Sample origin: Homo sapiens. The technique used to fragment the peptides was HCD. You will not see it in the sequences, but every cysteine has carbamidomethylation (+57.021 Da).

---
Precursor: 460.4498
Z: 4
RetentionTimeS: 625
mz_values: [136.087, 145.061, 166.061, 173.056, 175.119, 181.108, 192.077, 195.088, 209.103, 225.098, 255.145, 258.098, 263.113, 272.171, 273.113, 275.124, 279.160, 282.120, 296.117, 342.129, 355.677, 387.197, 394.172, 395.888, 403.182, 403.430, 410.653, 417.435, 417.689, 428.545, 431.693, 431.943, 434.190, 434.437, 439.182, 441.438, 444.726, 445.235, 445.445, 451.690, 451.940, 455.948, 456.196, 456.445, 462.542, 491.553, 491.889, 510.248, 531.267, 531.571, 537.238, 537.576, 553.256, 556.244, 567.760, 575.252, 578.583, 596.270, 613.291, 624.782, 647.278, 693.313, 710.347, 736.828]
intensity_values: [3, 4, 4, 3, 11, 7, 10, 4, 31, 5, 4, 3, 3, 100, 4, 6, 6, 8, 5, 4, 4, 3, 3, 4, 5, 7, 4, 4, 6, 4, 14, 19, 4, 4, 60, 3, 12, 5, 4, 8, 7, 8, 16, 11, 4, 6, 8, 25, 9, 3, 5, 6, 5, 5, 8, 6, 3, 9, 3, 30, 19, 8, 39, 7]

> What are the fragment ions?
175.119 = y_1; 531.267 = y_4; 444.726 = y_7 2+; 510.248 = y_8 2+; 567.760 = y_9 2+; 596.270 = y_10 2+; 624.782 = y_11 2+; 693.313 = y_12 2+; 462.542 = y_12 3+; 736.828 = y_13 2+; 491.553 = y_13 3+; 537.238 = y_14 3+; 403.182 = y_14 4+; 556.244 = y_15 3+; 417.435 = y_15 4+; 575.252 = y_16 3+; 431.693 = y_16 4+; 173.056 = b_2; 296.117 = b_6 2+; 410.653 = b_9 2+; 145.061 = a_2; 455.948 = precursor-H2O 4+; 456.196 = precursor-NH3 4+; 282.120 = internal GHS; 403.430 = y_14 4+ iso1; 417.689 = y_15 4+ iso1; 431.943 = y_16 4+ iso1; 456.445 = precursor-NH3 4+ iso1; 491.889 = y_13 3+ iso1; 537.576 = y_14 3+ iso1

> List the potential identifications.
DGGHSHGGDMSNRPVCR
Estimated probability: 99%